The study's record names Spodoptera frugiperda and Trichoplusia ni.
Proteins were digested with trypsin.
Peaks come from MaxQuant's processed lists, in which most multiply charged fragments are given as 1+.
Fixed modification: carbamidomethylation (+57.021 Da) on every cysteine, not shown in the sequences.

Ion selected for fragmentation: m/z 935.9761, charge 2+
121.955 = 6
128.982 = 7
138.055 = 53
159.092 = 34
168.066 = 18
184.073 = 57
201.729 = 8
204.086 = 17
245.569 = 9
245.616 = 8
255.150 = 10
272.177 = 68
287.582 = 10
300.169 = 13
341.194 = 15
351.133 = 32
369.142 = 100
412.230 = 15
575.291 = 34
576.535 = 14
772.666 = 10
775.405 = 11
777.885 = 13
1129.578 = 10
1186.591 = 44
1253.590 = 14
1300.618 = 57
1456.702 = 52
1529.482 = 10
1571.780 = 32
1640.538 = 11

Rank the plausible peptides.
WIGTINGPQETVYAGHK
Confidence: 99%
Other possibilities: -

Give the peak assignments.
{"y3 +GHK": 341.194, "y4 +A": 412.230, "y5 +Y": 575.291, "y7 +TV": 775.405, "y10 +PQE": 1129.578, "y11 +G": 1186.591, "y12 +N": 1300.618, "y15 +GTI": 1571.780, "b2 +WI": 300.169, "y15-NH3²⁺": 777.885, "a2": 272.177, "imm. W": 159.092}

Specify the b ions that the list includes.
b2.

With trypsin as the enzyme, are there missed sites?
None.

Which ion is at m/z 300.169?
Identity of m/z 300.169: b2 - the first 2 residues (WI), charge 1+.